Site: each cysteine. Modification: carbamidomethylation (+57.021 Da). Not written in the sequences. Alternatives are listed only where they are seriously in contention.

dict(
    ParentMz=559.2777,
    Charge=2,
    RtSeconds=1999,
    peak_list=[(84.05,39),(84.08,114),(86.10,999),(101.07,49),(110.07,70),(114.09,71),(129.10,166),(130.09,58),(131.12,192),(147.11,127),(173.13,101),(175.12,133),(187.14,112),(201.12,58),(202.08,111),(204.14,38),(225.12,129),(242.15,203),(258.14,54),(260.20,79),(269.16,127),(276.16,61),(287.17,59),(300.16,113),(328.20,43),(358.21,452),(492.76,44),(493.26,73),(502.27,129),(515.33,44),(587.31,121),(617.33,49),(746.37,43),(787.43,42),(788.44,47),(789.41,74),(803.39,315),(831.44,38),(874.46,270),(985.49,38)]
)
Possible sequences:
- GGSLGENQVEK (prob. 0.99)
Elemental formula: C45H76N14O19
Error: -0.2 ppm
Share of listed intensity explained: 49%
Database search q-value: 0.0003
Protein: Caldesmon 1 (Cald1, E9QA15)
Observed mass: 1116.541 Da
Annotation: imm E-H2O (84.05), imm K-NH3 (84.08), imm L/I (86.10), imm Q (101.07), y1-H2O (129.10), y1-NH3 (130.09), y1 (147.11), internal-SL-CO (173.13), internal-SL (201.12), b3 (202.08), y2-H2O (258.14), y2 (276.16), internal-LGE (300.16), y5 (617.33), y6 (746.37), y7 (803.39), y9-H2O (985.49)

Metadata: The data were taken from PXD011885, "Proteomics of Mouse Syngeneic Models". Organism: Mus musculus. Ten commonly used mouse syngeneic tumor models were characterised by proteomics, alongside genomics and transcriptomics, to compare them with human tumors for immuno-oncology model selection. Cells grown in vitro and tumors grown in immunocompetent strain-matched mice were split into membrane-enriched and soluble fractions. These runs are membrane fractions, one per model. Recorded for this sample: strain: EMT6; tumor type: breast cancer; extract: membrane-enriched fraction. Digested with trypsin. These are HCD spectra acquired on Q Exactive.